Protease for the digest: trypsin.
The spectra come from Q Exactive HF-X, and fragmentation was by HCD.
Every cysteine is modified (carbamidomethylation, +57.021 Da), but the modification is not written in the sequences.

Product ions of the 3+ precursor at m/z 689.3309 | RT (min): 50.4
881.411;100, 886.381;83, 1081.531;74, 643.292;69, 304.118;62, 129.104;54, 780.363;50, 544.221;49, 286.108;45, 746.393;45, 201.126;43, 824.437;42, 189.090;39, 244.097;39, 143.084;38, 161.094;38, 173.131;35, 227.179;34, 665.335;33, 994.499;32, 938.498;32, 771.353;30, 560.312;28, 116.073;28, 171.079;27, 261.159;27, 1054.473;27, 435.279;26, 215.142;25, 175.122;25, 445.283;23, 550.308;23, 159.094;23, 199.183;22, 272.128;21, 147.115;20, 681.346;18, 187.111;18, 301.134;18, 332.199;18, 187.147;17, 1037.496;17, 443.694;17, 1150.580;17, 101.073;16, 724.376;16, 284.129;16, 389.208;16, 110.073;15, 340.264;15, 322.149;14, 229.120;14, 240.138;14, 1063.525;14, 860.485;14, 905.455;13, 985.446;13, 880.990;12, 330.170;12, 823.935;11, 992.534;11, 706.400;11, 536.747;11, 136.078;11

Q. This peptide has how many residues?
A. It contains 17 residues.

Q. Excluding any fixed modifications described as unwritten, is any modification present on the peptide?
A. Nope.

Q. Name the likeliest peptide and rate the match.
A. HYNEVQDVSLTDDDFLR (0.99)

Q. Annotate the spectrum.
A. 101.073 is imm. Q, 110.073 is imm. H, 136.078 is imm. Y, 173.131 is int(SL-CO), 175.122 is y1, 187.111 is int(VS), 187.147 is int(LT-CO), 201.126 is int(SL), 215.142 is int(LT), 229.120 is int(EV), 244.097 is int(NE), 301.134 is b2, 322.149 is b5++, 330.170 is int(LTD), 435.279 is y3, 443.694 is b7++, 536.747 is b9++, 544.221 is b4, 550.308 is y4, 643.292 is b5, 665.335 is y5, 771.353 is b6, 780.363 is y6, 881.411 is y7, 886.381 is b7, 985.446 is b8, 994.499 is y8, 1054.473 is b9-H2O, 1063.525 is y9-H2O, 1081.531 is y9

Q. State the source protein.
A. Potassium-dependent GTPase involved in ribosome 30S assembly (yqeH, A0A1D2KYZ3, Brochothrix thermosphacta), residues 46 to 62.

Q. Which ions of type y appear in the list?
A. y1, y3, y4, y5, y6, y7, y8 and y9.

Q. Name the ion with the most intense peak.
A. Identity of m/z 881.411: y7 - the last 7 residues (TDDDFLR), charge 1+.

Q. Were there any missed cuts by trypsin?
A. Zero missed sites.